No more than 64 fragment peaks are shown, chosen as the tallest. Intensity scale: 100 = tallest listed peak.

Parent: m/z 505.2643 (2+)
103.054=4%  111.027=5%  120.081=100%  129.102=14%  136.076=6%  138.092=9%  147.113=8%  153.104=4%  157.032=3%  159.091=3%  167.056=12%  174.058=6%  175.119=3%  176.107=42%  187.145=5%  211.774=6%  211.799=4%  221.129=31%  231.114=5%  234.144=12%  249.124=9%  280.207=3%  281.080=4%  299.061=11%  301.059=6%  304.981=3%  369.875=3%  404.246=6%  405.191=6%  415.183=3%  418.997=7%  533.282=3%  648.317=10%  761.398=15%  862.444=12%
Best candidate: FTLDEGLSK
Match confidence: 0.99
Formula: C45H72N10O16
Theoretical neutral mass: 1008.5128 Da
Mass error: +1.3 ppm
Explained intensity: 60%
Organism: Bacillus subtilis
Measured neutral mass: 1008.514 Da
Stretches of unproven order: G6-L7
Fragment annotation:
m/z 120.081: Imm-F
m/z 129.102: y1-H2O
m/z 147.113: y1
m/z 221.129: a2
m/z 231.114: b2-H2O
m/z 234.144: y2
m/z 249.124: b2
m/z 404.246: y4
m/z 415.183: int LDEG
m/z 533.282: y5
m/z 648.317: y6
m/z 761.398: y7
m/z 862.444: y8

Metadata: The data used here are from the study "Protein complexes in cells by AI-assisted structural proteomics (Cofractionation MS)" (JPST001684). The biological source of the sample is Bacillus subtilis subsp. subtilis str. 168. The protease used was trypsin. Run on Q Exactive.